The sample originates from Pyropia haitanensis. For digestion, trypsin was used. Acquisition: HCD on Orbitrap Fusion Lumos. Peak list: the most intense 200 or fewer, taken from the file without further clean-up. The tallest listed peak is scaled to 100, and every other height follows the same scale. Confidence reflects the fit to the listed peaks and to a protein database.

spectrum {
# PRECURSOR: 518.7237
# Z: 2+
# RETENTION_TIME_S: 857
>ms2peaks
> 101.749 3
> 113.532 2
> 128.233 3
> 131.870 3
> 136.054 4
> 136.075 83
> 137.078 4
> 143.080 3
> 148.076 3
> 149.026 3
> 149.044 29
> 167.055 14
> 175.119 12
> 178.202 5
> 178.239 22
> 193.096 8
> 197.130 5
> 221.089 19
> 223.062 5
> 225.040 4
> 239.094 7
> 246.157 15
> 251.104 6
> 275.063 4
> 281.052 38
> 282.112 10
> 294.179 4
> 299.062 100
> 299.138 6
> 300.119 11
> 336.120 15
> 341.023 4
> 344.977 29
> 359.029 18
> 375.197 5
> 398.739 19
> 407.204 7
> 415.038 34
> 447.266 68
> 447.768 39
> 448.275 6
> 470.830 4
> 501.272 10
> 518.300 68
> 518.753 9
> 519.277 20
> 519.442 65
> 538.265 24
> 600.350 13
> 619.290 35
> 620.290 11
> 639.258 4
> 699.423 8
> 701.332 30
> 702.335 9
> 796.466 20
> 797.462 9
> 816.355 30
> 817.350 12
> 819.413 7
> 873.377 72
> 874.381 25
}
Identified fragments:
175.12	y1+
246.16	y2+
375.20	y3+
538.27	y4+
701.33	y5+
816.36	y6+
873.38	y7+
221.09	b2+
336.12	b3+
193.10	a2+
136.08	immonium Y
137.08	immonium Y isotope
702.34	y5+ isotope
874.38	y7+ isotope
Peptide call: YGDYYEAR [very strong]
PTMs: none
Molecular formula: C47H61N11O16
Calculated monoisotopic mass: 1035.4298 Da
Precursor error: +3.0 ppm
Matched intensity: 30%
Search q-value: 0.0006
Protein match: Uncharacterized protein (I4F81_002395, A0ACC3BPB0)
Residues the ladder does not order: none